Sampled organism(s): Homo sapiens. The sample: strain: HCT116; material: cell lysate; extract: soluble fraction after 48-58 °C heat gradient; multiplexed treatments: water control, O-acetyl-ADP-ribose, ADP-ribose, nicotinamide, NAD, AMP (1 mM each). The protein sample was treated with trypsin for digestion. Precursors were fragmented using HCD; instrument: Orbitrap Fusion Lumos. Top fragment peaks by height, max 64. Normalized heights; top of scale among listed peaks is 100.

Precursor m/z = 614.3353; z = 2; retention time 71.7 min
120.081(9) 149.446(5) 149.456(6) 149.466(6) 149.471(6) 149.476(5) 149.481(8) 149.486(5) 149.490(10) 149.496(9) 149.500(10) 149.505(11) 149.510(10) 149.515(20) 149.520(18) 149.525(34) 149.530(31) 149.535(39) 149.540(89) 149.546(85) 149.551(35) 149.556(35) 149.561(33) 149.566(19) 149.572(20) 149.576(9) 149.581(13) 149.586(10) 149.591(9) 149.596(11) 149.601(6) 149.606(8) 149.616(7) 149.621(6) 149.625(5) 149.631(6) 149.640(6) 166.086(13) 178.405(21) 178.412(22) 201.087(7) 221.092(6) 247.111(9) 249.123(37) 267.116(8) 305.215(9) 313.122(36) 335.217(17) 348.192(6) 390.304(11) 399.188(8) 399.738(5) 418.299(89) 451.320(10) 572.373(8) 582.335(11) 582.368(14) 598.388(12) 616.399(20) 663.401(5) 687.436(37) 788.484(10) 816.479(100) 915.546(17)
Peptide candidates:
1. [TMTpro]-LPTAEVM[Oxidation]F - 99%
Formula: C50[13C]7H91N9[15N]2O16S; Calculated monoisotopic mass: 1226.6542 Da; Explained intensity: 35%; Backbone bonds with an ion: 6 of 7; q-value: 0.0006; Precursor neutral mass: 1226.656 Da; Order taken from the database: P2-T3
Labelled peaks: b5 816.479; b1 418.299; b4 687.436; y2-CH4SO 249.123; y2 313.122; b3 616.399; b6 915.546; y1 166.086; b3-H2O 598.388; a1 390.304; p-CH4SO++ 582.335; a5 788.484; Imm-F 120.081; cleaved tag 305.215; int(PTAE) 399.188; y3-CH4SO 348.192